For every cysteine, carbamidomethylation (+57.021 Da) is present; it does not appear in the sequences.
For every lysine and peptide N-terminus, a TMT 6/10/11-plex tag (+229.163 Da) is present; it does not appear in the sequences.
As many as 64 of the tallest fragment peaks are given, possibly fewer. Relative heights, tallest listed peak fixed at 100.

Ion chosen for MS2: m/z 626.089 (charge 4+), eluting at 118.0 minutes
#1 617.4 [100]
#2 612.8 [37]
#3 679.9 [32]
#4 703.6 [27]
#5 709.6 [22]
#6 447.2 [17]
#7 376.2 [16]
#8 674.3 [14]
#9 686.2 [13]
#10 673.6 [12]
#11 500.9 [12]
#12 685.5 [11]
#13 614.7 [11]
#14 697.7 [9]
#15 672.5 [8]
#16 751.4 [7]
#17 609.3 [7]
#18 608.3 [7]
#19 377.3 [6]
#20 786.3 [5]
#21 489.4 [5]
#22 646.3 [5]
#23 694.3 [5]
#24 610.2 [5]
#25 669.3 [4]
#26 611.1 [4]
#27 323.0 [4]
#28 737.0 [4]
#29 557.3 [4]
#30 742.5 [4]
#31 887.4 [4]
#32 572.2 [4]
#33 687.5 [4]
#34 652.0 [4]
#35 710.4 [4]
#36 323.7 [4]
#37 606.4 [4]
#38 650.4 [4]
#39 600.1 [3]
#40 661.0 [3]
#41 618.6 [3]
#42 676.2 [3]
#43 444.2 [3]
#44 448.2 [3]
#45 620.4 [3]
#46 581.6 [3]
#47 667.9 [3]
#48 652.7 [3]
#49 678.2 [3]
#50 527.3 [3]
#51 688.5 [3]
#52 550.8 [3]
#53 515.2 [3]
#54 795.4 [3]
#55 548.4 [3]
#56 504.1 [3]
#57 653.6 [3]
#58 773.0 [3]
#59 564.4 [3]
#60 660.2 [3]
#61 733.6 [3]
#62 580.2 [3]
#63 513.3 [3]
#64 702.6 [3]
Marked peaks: y1 (376.2), y1 13C (377.3), y2 (447.2), y2 13C (448.2), b7 2+ (500.9), y3 (548.4), b9-H2O 2+ (612.8), b10 2+ (672.5), b6 (887.4)
Top candidate: AMDPQDLQNTEVPIATTAK (90%)
Modified residues: only the fixed ones
Monoisotopic mass: 2500.3249 Da
Explained intensity: 20%
Bond coverage: 6 of 18
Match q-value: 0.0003
Protein match: Rab3 GTPase-activating protein non-catalytic subunit (RAB3GAP2, Q9H2M9)
Protein positions: 1341-1359
Protein's organism: Homo sapiens
Precursor neutral mass: 2500.327 Da
Residues whose order the peaks leave open: A1-D6, Q8-T10, E11-T16

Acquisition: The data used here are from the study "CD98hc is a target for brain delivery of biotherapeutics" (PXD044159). The specimen is from Homo sapiens. Proteolysis: trypsin. Acquisition details: instrument Orbitrap Fusion, fragmentation CID. Fragments were measured at unit resolution, so match them within 0.5 m/z.